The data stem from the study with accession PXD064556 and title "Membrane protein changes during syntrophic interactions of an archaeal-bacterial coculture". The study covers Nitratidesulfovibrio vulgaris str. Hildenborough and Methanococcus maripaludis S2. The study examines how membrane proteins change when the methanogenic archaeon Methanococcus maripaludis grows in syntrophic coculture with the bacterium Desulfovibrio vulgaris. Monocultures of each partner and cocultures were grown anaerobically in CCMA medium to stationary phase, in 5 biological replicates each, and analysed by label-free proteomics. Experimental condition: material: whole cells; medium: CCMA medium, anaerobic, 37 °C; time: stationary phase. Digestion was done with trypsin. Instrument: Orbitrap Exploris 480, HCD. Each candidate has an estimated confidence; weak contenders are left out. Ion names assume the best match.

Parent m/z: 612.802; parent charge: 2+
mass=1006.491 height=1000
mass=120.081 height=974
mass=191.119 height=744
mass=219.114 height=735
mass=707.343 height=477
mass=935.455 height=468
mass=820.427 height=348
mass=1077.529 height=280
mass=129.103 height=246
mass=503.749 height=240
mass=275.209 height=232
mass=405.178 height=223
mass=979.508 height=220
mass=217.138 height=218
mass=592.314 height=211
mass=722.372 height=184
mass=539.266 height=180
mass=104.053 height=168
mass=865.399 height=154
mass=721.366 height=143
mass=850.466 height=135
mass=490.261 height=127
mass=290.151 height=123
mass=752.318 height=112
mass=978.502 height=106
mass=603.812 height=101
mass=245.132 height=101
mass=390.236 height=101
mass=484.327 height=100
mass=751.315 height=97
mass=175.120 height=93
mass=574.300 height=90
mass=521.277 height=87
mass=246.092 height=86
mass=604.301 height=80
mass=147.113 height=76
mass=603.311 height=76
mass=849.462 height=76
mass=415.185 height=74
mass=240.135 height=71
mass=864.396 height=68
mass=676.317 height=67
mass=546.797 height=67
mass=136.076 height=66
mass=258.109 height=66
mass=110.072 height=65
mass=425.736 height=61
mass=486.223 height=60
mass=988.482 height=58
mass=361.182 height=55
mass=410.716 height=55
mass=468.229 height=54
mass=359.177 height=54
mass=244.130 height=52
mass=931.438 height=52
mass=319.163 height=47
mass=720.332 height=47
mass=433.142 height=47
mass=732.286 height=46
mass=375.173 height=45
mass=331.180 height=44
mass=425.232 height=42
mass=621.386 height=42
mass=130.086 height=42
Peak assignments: 147.113 -> y1; 275.209 -> y2; 390.236 -> y3; 521.277 -> y4; 592.314 -> y5; 707.343 -> y6; 820.427 -> y7; 410.716 -> y7(2+); 935.455 -> y8; 468.229 -> y8(2+); 1006.491 -> y9; 503.749 -> y9(2+); 1077.529 -> y10; 539.266 -> y10(2+); 219.114 -> b2; 290.151 -> b3; 405.178 -> b4; 129.103 -> y1-18; 130.086 -> y1-17; 574.300 -> y5-18; 988.482 -> y9-18; 191.119 -> a2; 244.130 -> int(DK); 258.109 -> int(AAD); 375.173 -> int(MDK); 415.185 -> int(ADID); 433.142 -> int(DAMD); 104.053 -> imm(M); 120.081 -> imm(F)
Proposed sequence: FAADIDAMDKK - 99%
Theoretical neutral mass: 1223.5856 Da
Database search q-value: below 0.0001
Organism: Nitratidesulfovibrio vulgaris
Observed mass: 1223.589 Da
Residues the ladder does not order: none
Another precursor seems to contribute: MLEKFNVGER, 2+, precursor 611.82. Ions: 175.120 -> y1; 245.132 -> b2; 361.182 -> y3; 721.366 -> y6; 849.462 -> y7; 978.502 -> y8